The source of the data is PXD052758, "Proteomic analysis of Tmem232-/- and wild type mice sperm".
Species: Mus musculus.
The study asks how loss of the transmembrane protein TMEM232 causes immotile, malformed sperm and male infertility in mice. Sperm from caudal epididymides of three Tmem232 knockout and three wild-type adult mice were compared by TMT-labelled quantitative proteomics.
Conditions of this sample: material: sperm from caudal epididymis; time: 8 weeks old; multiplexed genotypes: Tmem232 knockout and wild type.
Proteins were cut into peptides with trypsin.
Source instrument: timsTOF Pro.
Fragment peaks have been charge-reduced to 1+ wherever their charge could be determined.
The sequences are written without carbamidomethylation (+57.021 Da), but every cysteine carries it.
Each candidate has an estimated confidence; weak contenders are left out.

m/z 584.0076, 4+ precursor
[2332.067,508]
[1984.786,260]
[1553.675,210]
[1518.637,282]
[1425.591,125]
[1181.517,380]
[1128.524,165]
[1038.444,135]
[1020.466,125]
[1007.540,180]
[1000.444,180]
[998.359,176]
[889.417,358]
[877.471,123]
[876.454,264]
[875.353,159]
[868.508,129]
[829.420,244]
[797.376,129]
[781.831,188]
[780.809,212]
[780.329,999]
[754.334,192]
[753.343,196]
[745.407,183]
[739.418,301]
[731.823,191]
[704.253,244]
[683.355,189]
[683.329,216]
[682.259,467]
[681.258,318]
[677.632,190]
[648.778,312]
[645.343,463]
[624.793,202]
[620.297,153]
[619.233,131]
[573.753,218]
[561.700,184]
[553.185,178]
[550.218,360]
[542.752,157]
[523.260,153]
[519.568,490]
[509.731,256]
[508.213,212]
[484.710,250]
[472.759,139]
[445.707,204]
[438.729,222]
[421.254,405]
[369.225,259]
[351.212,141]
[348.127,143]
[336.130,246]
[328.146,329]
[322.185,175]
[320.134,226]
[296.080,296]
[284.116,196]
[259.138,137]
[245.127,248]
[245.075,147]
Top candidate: YRDDMVKEDYEDESHVFR
Estimated probability: 99%
Competing matches: none
Formula: C100H145N27O36S; Monoisotopic mass: 2332.0066 Da; Taxon: Mus musculus
Annotated peaks: 322.185 [y2], 421.254 [y3], 445.707 [b7-H2O^2], 509.731 [y8^2], 550.218 [b4], 645.343 [y5], 648.778 [y10^2], 681.258 [b5], 780.329 [b6], 889.417 [y7], 1000.444 [y8-H2O], 1181.517 [y9], 1425.591 [y11], 1553.675 [y12]